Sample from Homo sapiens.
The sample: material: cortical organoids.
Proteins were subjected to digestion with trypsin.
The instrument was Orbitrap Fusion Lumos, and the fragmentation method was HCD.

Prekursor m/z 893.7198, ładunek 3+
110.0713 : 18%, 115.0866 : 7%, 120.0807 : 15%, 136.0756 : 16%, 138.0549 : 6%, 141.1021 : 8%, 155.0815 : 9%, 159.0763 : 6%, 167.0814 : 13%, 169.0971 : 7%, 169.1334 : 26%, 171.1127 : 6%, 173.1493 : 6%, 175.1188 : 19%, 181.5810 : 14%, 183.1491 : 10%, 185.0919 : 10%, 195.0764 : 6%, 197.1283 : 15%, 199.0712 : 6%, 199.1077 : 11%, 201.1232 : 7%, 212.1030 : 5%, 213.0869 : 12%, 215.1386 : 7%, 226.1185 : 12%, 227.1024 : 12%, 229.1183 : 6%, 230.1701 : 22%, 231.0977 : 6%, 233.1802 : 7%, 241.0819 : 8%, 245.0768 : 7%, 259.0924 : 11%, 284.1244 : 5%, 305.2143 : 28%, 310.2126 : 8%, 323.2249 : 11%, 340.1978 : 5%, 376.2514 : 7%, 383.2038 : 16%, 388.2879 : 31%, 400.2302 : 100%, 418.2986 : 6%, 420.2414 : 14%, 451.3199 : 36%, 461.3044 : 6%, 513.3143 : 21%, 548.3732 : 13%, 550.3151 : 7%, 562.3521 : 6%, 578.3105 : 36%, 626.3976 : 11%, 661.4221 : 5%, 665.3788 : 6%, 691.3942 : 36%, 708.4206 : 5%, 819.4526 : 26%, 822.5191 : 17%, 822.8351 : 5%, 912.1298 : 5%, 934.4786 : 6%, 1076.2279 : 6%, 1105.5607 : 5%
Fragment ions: y1 at 175.1188, int(PGA) at 226.1185, cleaved tag at 305.2143, int(PVL) at 310.2126, y4-NH3 at 383.2038, y4 at 400.2302, b1 at 420.2414, y5 at 513.3143, a3 at 550.3151, b3 at 578.3105, y6 at 626.3976, b4 at 691.3942, b5 at 819.4526, y8 at 822.5191, b6 at 934.4786
Peptide call: [+304.2071]-DSALQDT[+79.9663]DDS[+79.9663]DDDPVLIPGAR
Estimated probability: 0.99
Next best: n/a
Mods: a TMTpro tag on the N-terminus, phosphorylation on T7 and phosphorylation on S10; Calculated mass: 2678.1322 Da; Precursor mass error: +2.0 ppm; Cleavages seen: 10 of 20; Taxon: Homo sapiens; Stretches of unproven order: S2-A3, T7-D13, P14-V15, P18-A20